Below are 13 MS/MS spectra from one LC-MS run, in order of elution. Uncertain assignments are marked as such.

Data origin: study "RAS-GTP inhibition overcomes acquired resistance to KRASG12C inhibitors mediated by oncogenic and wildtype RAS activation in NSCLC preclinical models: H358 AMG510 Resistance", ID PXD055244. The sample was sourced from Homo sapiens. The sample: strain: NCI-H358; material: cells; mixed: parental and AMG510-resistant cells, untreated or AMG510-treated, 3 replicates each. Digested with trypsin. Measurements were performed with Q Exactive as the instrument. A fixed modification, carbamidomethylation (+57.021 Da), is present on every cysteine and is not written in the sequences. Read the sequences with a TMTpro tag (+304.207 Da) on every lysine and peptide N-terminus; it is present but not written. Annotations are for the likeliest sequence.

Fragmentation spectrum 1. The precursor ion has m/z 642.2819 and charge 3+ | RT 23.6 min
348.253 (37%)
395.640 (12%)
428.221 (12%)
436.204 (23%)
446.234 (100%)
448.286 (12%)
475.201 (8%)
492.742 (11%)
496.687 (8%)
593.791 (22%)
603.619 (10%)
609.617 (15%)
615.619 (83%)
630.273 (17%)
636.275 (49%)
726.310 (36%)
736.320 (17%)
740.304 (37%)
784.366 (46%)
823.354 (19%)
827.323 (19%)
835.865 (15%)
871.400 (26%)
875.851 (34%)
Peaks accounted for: 446.234: y4; 784.366: y8; 871.400: y9 +S; 436.204: y9++; 736.320: b3 +TY[Phospho]S; 823.354: b4 +S; 740.304: b12++; 428.221: y4-H2O; 609.617: precursor-H3PO4+++; 636.275: precursor-H2O+++
Suggested sequence: TY[Phospho]SSSGSSGGSHPSSR (0.80)

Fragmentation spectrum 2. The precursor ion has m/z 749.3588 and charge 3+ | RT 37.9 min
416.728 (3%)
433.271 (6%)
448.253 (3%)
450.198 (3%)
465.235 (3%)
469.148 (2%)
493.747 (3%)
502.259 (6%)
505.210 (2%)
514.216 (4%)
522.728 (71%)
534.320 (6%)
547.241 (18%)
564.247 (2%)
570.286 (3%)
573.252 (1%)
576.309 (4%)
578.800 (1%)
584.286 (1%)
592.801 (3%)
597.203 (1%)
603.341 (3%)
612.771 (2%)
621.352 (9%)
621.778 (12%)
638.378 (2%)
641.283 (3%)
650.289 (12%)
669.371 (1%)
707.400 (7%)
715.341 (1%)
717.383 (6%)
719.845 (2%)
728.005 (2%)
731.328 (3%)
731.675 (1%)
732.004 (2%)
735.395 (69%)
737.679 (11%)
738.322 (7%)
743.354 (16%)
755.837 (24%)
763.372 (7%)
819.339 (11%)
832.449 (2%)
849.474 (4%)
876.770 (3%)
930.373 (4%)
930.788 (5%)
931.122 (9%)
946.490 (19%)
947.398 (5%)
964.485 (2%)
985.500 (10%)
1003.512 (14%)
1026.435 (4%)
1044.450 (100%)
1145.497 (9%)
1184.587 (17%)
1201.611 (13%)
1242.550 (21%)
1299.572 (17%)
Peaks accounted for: 448.253: y4; 576.309: y5 +Q; 819.339: y6 +Y[Phospho]; 947.398: y7 +Q; 1044.450: y8 +P; 522.728: y8++; 1145.497: y9 +T; 573.252: y9++; 1242.550: y10 +P; 621.778: y10++; 1299.572: y11 +G; 650.289: y11++; 755.837: y13++ +PN; 433.271: b1 +Q; 534.320: b2 +T; 621.352: b3 +S; 735.395: b4 +N; 832.449: b5 +P; 946.490: b6 +N; 1003.512: b7 +G; 1201.611: b9 +PT; 930.373: y7-NH3; 1026.435: y8-H2O; 514.216: y8-NH3++; 564.247: y9-H2O++; 612.771: y10-H2O++; 641.283: y11-H2O++; 603.341: b3-H2O; 717.383: b4-H2O; 985.500: b7-H2O; 1184.587: b9-NH3; 707.400: a4; 743.354: precursor-NH3+++; 469.148: internal PQY[Phospho]; 597.203: internal PQY[Phospho]Q
Suggested sequence: QTSNPNGPTPQY[Phospho]QTTAR via the M+1 peak (0.99)
Chemical formula: C85[13C]7H147N26[15N]2O35P | Theoretical neutral mass: 2244.0497 Da | Cleavages seen: 13 of 16 | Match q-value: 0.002 | Residues the ladder does not order: T14-R17

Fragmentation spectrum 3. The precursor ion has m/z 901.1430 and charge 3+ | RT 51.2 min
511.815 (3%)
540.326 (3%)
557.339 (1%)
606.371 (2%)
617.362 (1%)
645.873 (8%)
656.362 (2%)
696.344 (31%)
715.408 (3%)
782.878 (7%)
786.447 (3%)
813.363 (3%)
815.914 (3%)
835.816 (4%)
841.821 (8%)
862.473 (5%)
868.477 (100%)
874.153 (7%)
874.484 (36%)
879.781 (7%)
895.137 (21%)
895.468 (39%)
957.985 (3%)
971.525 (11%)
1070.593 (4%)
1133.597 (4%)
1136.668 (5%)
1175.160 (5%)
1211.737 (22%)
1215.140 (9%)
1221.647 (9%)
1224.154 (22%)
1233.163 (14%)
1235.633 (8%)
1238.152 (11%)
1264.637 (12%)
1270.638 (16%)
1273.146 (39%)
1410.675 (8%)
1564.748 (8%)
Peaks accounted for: 557.339: y5; 715.408: y7 +GT; 786.447: y8 +A; 971.525: y10 +GQ; 1070.593: y11 +V; 1410.675: y13 +PY[Phospho]; 1564.748: y15 +PG; 782.878: y15++; 511.815: b4++; 540.326: b5++ +G; 1136.668: b6 +G; 617.362: b7++ +P; 645.873: b8++ +G; 815.914: b10++ +PY[Phospho]; 957.985: b13++ +VGQ; 895.137: precursor-NH3+++; 895.468: precursor-NH3+++ iso1
Suggested sequence: KNGNGGPGPY[Phospho]VGQAGTATLPR via the M+1 peak (0.99)
Chemical formula: C102[13C]14H189N30[15N]4O37P | Theoretical neutral mass: 2699.4042 Da | Cleavages seen: 10 of 20 | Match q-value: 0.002 | Residues the ladder does not order: K1-N4, P9-Y10, G12-Q13, G15-T16, A17-R21

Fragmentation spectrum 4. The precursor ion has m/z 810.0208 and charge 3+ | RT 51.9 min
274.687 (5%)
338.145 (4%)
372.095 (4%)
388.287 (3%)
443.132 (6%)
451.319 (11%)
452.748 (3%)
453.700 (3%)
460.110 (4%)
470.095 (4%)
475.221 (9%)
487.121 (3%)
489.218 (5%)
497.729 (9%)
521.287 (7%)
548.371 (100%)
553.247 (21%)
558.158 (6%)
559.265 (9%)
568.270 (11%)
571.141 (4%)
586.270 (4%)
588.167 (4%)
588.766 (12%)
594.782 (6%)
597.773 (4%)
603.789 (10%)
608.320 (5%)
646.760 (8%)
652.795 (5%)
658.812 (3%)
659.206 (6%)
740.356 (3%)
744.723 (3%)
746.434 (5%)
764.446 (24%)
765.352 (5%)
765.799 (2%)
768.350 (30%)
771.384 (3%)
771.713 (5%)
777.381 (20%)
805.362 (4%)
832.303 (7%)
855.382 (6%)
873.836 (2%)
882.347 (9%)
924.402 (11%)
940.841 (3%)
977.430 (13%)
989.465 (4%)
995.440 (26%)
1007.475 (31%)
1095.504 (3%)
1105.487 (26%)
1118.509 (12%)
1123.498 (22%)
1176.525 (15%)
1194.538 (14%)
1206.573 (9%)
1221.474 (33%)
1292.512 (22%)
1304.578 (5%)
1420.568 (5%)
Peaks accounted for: 451.319: y1 +K; 548.371: y2 +P; 274.687: y2++; 764.446: y4 +DT; 1007.475: y5 +Y[Phospho]; 568.270: y6++ +Q; 1206.573: y7 +A; 603.789: y7++; 521.287: b2 +TD; 608.320: b3 +S; 768.350: b4 +C; 855.382: b5 +S; 1221.474: b8 +S[Phospho]AQ; 1292.512: b9 +A; 1420.568: b10 +Q; 746.434: y4-H2O; 989.465: y5-H2O; 1118.509: y6-NH3; 559.265: y6-H2O++; 594.782: y7-H2O++; 658.812: y8-H2O++; 924.402: b6-H3PO4; 995.440: b7-H3PO4; 1123.498: b8-H3PO4; 1194.538: b9-H3PO4; 740.356: a4; 372.095: internal QY[Phospho]; 443.132: internal AQY[Phospho]; 460.110: internal Y[Phospho]DT; 487.121: internal QY[Phospho]D; 558.158: internal AQY[Phospho]D; 588.167: internal QY[Phospho]DT
Suggested sequence: TDSCSS[Phospho]AQAQY[Phospho]DTPK via the M+1 peak (0.95)
Chemical formula: C82[13C]14H155N21[15N]4O41P2S | Theoretical neutral mass: 2426.0359 Da | Cleavages seen: 10 of 14 | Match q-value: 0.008 | Residues the ladder does not order: T1-D2, S6-Q8, D12-T13

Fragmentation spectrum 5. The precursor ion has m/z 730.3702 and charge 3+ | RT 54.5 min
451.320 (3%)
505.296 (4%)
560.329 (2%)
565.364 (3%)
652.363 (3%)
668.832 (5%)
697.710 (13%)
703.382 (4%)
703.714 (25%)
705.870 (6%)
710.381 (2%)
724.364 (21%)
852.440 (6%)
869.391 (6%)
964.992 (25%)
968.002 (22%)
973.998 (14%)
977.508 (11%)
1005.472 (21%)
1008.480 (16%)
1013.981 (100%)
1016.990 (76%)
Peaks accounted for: 451.320: y1 +K; 565.364: y2 +N; 668.832: y8++; 505.296: b2 +AE; 652.363: b3 +F; 852.440: b5 +AE; 869.391: b12++; 724.364: precursor-NH3+++
Suggested sequence: AEFAEY[Phospho]ASVDRNK via the M+1 peak (0.80) or AEFAEYAS[Phospho]VDRNK via the M+1 peak (0.05)
The peaks do not settle the modification site.

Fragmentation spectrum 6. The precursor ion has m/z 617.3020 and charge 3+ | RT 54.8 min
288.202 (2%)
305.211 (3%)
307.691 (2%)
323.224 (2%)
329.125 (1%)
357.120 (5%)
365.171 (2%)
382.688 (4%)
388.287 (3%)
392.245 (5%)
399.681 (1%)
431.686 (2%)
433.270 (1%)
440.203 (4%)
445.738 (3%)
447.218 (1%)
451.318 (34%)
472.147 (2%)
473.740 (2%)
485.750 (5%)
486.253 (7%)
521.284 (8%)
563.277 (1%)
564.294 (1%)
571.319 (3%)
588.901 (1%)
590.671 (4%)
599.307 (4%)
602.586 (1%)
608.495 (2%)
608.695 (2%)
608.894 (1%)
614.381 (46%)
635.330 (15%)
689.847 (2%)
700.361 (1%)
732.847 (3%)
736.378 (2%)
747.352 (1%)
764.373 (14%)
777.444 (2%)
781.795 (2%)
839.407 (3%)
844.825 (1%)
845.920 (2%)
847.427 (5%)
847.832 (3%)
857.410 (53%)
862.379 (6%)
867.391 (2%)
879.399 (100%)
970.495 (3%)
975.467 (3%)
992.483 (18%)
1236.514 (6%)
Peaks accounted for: 451.318: y1 +K; 614.381: y2 +Y; 307.691: y2++; 857.410: y3 +Y[Phospho]; 970.495: y4 +I; 485.750: y4++; 392.245: b1 +S; 521.284: b2 +E; 635.330: b3 +N; 764.373: b4 +E; 879.399: b5 +D; 992.483: b6 +I; 747.352: b4-NH3; 862.379: b5-NH3; 736.378: a4; 329.125: internal IY[Phospho]-CO; 357.120: internal IY[Phospho]; 472.147: internal DIY[Phospho]; 305.211: cleaved tag; 486.253: y4++ iso1
Suggested sequence: SENEDIY[Phospho]YK via the M+1 peak (0.99)
Chemical formula: C67[13C]14H124N13[15N]4O29P | Theoretical neutral mass: 1847.8840 Da | Cleavages seen: 8 of 8 | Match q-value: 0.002 | Residues the ladder does not order: none

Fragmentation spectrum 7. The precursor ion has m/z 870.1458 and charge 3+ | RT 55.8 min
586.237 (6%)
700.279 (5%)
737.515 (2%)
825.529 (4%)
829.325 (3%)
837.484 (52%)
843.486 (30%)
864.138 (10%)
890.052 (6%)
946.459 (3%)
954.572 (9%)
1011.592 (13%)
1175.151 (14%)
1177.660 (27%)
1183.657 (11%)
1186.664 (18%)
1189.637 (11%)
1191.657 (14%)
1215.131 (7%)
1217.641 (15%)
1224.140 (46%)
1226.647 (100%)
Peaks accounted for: 586.237: y4; 700.279: y5 +N; 829.325: y6 +E; 737.515: b1 +K; 825.529: b6++; 890.052: b7++ +E; 954.572: b8++ +E; 1011.592: b9++ +N; 864.138: precursor-NH3+++
Suggested sequence: KYGLFKEENPY[Phospho]AR via the M+1 peak (0.85)
Chemical formula: C99[13C]21H187N22[15N]6O33P | Theoretical neutral mass: 2606.4080 Da | Cleavages seen: 5 of 12 | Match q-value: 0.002 | Residues the ladder does not order: Y2-K6, P10-R13

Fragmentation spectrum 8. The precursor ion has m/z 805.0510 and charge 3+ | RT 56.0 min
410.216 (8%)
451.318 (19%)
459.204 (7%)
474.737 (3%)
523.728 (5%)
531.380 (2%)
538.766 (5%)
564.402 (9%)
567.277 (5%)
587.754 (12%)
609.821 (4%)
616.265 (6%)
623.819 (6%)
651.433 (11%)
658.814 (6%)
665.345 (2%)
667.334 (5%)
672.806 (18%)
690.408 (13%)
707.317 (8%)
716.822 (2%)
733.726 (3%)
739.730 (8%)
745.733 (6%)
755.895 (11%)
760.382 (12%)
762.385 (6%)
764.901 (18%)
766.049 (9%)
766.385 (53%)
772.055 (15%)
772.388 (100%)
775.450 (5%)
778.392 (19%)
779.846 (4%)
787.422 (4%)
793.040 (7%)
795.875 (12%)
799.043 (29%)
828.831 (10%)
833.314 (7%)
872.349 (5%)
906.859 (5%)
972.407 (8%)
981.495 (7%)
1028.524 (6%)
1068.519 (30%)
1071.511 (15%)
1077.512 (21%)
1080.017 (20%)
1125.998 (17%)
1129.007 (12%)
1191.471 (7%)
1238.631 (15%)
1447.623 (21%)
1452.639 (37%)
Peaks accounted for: 451.318: y1 +K; 564.402: y2 +L; 651.433: y3 +S; 981.495: y5 +Y[Phospho]S; 1068.519: y6 +S; 1238.631: y8 +GL; 459.204: b5++; 523.728: b6++ +E; 587.754: b7++ +Q; 616.265: b8++ +G; 672.806: b9++ +L; 410.216: b5-H3PO4++; 474.737: b6-H3PO4++; 538.766: b7-H3PO4++; 567.277: b8-H3PO4++; 623.819: b9-H3PO4++; 667.334: b10-H3PO4++; 707.317: b10-H2O++; 828.831: b11-H2O++; 872.349: b12-H2O++; 972.407: b14-H2O++; 772.055: precursor-H3PO4+++; 799.043: precursor-NH3+++; 772.388: precursor-H3PO4+++ iso1
Suggested sequence: RSSS[Phospho]DEQGLSY[Phospho]SSLK via the M+1 peak (0.35) or RSS[Phospho]SDEQGLSY[Phospho]SSLK via the M+1 peak (0.30) or RS[Phospho]SSDEQGLSY[Phospho]SSLK via the M+1 peak (0.30)
The peaks do not settle the modification site.

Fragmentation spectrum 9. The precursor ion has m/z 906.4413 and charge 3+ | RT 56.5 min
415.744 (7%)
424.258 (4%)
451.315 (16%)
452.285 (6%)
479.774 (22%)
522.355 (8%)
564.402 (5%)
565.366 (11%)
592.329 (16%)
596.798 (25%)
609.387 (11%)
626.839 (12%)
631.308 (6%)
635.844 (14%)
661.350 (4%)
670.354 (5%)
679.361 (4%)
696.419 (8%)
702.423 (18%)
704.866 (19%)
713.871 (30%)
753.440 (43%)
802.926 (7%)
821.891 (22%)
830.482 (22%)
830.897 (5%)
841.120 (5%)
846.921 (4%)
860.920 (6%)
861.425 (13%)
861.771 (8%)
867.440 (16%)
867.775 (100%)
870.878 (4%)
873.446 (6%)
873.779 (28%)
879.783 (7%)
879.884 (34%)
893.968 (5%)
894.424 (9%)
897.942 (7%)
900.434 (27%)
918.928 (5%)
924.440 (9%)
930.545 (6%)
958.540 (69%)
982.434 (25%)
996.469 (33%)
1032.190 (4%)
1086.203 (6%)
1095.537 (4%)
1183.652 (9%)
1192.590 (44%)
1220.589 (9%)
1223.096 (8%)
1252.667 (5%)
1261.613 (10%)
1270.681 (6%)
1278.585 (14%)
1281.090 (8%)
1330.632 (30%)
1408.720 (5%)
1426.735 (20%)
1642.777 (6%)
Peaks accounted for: 451.315: y1 +K; 522.355: y2 +A; 609.387: y3 +S; 696.419: y4 +S; 753.440: y5 +G; 996.469: y6 +Y[Phospho]; 1095.537: y7 +V; 1192.590: y8 +P; 596.798: y8++; 879.884: y13++; 452.285: b1 +F; 565.366: b2 +I; 702.423: b3 +H; 830.482: b4 +Q; 415.744: b4++; 958.540: b5 +Q; 479.774: b5++; 1183.652: b7 +PQ; 592.329: b7++; 1270.681: b8 +S; 635.844: b8++; 679.361: b9++ +S; 860.920: b12++ +S[Phospho]PV; 982.434: b13++ +Y[Phospho]; 1261.613: y9-H3PO4; 631.308: y9-H3PO4++; 830.897: y13-H3PO4++; 870.878: y13-H2O++; 1252.667: b8-H2O; 626.839: b8-H2O++; 670.354: b9-H2O++; 1426.735: b10-H3PO4; 713.871: b10-H3PO4++; 930.545: a5; 873.446: precursor-H3PO4+++; 900.434: precursor-NH3+++; 861.425: b12++ iso1; 873.779: precursor-H3PO4+++ iso1
Suggested sequence: FIHQQPQSSS[Phospho]PVY[Phospho]GSSAK via the M+1 peak (0.90) or FIHQQPQSS[Phospho]SPVY[Phospho]GSSAK via the M+1 peak (0.05)
The peaks do not settle the modification site.
Chemical formula: C102[13C]14H182N26[15N]4O40P2 | Theoretical neutral mass: 2715.2956 Da | Cleavages seen: 16 of 17 | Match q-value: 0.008 | Residues the ladder does not order: P6-Q7

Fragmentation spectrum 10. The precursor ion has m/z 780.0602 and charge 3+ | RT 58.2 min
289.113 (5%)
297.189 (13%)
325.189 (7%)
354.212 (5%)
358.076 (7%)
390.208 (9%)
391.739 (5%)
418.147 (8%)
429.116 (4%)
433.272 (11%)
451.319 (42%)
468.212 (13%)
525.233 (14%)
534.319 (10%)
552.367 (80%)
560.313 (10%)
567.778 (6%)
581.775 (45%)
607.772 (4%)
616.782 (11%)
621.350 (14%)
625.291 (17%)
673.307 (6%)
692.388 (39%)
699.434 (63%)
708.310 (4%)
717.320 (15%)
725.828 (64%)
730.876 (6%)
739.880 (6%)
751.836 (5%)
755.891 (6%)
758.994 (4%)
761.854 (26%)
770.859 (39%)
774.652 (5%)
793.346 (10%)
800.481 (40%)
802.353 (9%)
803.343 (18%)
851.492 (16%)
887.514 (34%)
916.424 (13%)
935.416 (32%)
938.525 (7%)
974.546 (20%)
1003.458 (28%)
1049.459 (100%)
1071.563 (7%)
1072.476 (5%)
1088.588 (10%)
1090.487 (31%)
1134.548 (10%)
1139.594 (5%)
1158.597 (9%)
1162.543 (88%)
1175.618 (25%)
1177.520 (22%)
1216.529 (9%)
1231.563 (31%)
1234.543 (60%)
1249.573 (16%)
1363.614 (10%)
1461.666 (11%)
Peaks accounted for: 451.319: y1 +K; 552.367: y2 +T; 699.434: y3 +F; 800.481: y4 +T; 887.514: y5 +S; 974.546: y6 +S; 1088.588: y7 +N; 1175.618: y8 +S; 433.272: b1 +Q; 534.319: b2 +T; 621.350: b3 +S; 692.388: b4 +A; 935.416: b5 +Y[Phospho]; 1049.459: b6 +N; 1162.543: b7 +I; 1249.573: b8 +S; 1363.614: b9 +N; 391.739: y4-H2O++; 1071.563: y7-NH3; 1158.597: y8-NH3; 1231.563: b8-H2O; 1134.548: a7; 289.113: internal SNS; 358.076: internal Y[Phospho]N; 429.116: internal AY[Phospho]N
Suggested sequence: QTSAY[Phospho]NISNSSTFTK via the M+1 peak (0.99)
Chemical formula: C86[13C]14H160N21[15N]4O36P | Theoretical neutral mass: 2336.1547 Da | Cleavages seen: 14 of 14 | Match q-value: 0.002 | Residues the ladder does not order: none

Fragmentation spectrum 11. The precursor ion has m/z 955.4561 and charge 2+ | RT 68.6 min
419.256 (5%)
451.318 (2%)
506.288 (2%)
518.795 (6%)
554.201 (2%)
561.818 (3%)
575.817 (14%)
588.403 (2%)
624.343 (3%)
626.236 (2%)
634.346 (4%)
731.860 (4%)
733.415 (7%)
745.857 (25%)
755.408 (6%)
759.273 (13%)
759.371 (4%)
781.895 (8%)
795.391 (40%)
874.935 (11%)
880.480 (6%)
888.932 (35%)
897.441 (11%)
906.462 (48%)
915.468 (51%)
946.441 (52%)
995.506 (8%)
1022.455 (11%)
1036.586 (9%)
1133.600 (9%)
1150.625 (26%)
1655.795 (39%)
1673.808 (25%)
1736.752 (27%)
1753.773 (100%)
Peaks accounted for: 759.273: y5; 419.256: b1 +N; 506.288: b2 +S; 634.346: b3 +Q; 733.415: b4 +V; 880.480: b5 +F; 1036.586: b6 +R; 518.795: b6++; 1150.625: b7 +N; 575.817: b7++; 624.343: b8++ +P; 745.857: b9++ +Y[Phospho]; 795.391: b10++ +V; 1133.600: b7-NH3; 946.441: precursor-NH3++; 554.201: internal NPY[Phospho]V; 626.236: internal PY[Phospho]VW
Suggested sequence: NSQVFRNPY[Phospho]VWD via the M+1 peak (0.99)
Chemical formula: C78[13C]7H123N20[15N]2O26P | Theoretical neutral mass: 1907.8892 Da | Cleavages seen: 10 of 11 | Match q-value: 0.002 | Residues the ladder does not order: W11-D12

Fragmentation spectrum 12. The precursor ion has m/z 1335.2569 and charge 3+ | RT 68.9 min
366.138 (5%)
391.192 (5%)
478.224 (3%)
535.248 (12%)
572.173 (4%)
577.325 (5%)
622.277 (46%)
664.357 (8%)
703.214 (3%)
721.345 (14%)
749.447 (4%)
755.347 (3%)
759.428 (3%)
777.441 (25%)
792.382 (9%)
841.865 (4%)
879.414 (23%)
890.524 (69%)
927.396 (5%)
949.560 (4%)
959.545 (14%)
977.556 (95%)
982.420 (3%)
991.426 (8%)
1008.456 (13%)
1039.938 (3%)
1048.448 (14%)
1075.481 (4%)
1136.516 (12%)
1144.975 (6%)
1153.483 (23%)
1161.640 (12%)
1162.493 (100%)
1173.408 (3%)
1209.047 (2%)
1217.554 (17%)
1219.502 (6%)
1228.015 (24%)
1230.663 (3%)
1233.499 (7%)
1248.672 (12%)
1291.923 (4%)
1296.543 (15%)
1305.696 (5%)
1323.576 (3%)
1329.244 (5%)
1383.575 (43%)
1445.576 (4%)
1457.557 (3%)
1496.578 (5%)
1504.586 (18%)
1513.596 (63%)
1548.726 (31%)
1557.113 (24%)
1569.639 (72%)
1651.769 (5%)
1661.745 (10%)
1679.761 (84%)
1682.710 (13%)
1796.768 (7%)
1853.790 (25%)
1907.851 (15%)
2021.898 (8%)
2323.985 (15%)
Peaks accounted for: 391.192: y3 +SER; 478.224: y4 +S; 535.248: y5 +G; 622.277: y6 +S; 721.345: y7 +V; 792.382: y8 +A; 879.414: y9 +S; 1008.456: y10 +E; 1136.516: y11 +Q; 1296.543: y12 +C; 1383.575: y13 +S; 1569.639: y15 +GE; 1682.710: y16 +L; 841.865: y16++; 1796.768: y17 +N; 1853.790: y18 +G; 927.396: y18++; 991.426: y19++ +Q; 1048.448: y20++ +N; 2323.985: y22 +PM; 1162.493: y22++; 1228.015: y23++ +M; 1513.596: y28++; 1557.113: y29++ +S; 577.325: b3 +GSQ; 664.357: b4 +S; 777.441: b5 +L; 890.524: b6 +L; 977.556: b7 +S; 1161.640: b9 +PS; 1248.672: b10 +S; 1305.696: b11 +G; 1548.726: b12 +Y[Phospho]; 1679.761: b13 +M; 1907.851: b15 +PM; 2021.898: b16 +N; 982.420: y19-H2O++; 1039.938: y20-NH3++; 1153.483: y22-H2O++; 1219.502: y23-NH3++; 1504.586: y28-H2O++; 759.428: b5-H2O; 959.545: b7-H2O; 1230.663: b10-H2O; 1661.745: b13-H2O; 749.447: a5; 949.560: a7; 1651.769: a13; 1329.244: precursor-NH3+++; 572.173: internal PSSGY[Phospho]; 703.214: internal PSSGY[Phospho]M
Suggested sequence: GSQSLLSPSSGY[Phospho]MPMNQGNLGESCQESAVSGSSER via the M+1 peak (0.99)
Chemical formula: C152[13C]7H258N45[15N]2O65PS3 | Theoretical neutral mass: 4001.7403 Da | Cleavages seen: 27 of 34 | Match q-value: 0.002 | Residues the ladder does not order: G1-Q3, P8-S9, P14-M15, G21-E22, S33-R35

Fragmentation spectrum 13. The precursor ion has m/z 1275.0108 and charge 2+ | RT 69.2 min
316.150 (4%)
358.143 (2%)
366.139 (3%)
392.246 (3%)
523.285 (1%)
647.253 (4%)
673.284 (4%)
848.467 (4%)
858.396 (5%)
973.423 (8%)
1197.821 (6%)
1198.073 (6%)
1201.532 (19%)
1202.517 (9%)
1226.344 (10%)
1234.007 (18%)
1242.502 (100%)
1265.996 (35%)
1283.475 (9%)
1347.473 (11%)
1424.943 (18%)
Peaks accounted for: 647.253: y5; 1347.473: y11; 392.246: b1 +S; 523.285: b2 +M; 858.396: b5 +GYD; 973.423: b6 +D; 1201.532: b8 +LD; 1283.475: y11-CH4SO; 1242.502: precursor-CH4SO++; 1265.996: precursor-NH3++
Suggested sequence: SMGYDDLDYGM[Oxidation]MSDY[Phospho]GTAR via the M+1 peak (0.45) or SMGYDDLDYGMM[Oxidation]SDY[Phospho]GTAR via the M+1 peak (0.40)
The peaks do not settle the modification site.